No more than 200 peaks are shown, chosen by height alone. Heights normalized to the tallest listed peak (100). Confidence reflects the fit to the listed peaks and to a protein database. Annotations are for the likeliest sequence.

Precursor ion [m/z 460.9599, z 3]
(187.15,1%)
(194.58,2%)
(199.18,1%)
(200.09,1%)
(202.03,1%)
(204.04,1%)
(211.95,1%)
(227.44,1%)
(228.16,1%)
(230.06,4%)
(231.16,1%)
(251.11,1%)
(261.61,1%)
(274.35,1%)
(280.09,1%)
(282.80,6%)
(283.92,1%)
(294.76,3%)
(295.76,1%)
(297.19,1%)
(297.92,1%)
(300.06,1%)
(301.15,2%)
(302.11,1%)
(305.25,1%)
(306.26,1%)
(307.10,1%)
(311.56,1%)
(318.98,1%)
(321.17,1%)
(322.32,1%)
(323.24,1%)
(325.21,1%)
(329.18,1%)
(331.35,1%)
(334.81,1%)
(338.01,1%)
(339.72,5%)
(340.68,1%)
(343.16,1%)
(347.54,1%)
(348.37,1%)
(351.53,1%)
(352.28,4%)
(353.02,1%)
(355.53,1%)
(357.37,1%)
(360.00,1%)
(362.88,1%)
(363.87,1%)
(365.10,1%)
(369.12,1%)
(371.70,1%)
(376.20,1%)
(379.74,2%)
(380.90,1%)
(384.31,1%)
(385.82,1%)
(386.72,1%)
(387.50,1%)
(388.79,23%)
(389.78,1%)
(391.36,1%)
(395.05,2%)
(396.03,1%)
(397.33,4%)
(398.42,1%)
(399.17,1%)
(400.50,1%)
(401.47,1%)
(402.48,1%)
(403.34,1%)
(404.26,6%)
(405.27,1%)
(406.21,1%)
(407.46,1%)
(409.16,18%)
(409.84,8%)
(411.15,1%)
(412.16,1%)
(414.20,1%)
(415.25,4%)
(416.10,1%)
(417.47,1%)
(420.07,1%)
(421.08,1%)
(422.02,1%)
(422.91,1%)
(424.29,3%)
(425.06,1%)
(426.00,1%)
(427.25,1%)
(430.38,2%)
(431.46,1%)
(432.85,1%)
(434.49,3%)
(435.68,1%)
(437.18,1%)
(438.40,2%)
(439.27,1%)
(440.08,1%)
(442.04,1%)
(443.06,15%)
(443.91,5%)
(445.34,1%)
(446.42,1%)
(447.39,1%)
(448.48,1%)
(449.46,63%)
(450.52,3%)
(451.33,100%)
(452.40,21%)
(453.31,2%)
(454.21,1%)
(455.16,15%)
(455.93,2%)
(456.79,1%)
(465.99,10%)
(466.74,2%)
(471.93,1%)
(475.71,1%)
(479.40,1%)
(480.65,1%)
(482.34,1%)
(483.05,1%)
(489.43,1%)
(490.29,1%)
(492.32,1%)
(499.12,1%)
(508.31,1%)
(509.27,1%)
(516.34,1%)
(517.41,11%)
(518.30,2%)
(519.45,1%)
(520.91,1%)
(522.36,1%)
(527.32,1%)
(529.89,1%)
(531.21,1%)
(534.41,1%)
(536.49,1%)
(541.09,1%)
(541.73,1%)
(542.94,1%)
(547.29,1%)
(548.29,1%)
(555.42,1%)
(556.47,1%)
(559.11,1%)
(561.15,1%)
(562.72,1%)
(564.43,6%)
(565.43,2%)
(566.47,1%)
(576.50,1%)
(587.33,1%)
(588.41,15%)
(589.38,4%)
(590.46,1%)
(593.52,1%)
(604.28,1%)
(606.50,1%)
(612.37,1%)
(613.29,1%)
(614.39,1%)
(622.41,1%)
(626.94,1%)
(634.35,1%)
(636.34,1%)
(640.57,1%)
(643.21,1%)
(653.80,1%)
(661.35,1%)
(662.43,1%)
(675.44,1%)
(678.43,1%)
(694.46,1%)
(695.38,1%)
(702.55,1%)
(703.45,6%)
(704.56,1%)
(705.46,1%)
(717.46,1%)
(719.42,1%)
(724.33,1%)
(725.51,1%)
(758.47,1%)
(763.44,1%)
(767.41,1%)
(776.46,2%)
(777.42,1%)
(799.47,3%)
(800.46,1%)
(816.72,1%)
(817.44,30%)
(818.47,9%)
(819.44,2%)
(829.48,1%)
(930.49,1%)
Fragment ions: 451.33 is y1 | 564.43 is y2 | 282.80 is y2^2+ | 339.72 is y3^2+ | 397.33 is y4^2+ | 404.26 is b1 | 517.41 is b2 | 588.41 is b3 | 703.45 is b4 | 352.28 is b4^2+ | 817.44 is b5 | 409.16 is b5^2+ | 465.99 is b6^2+ | 799.47 is b5-H2O | 455.16 is prec-H2O^3+ | 405.27 is b1 M+1 | 452.40 is y1 M+1 | 518.30 is b2 M+1 | 565.43 is y2 M+1 | 589.38 is b3 M+1 | 704.56 is b4 M+1 | 800.46 is b5-H2O M+1 | 818.47 is b5 M+1
Match: (+304.21)-VLADNLK(+304.21) 0.99
Molecular formula: C50[13C]14H111N11[15N]4O17
Precursor error: -4.0 ppm
Bonds covered: 6 of 6
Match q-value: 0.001

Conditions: Organism: Homo sapiens. Proteins were subjected to digestion with trypsin. The spectra come from Orbitrap Fusion, and fragmentation was by CID. Fragment tolerance: 0.5 m/z.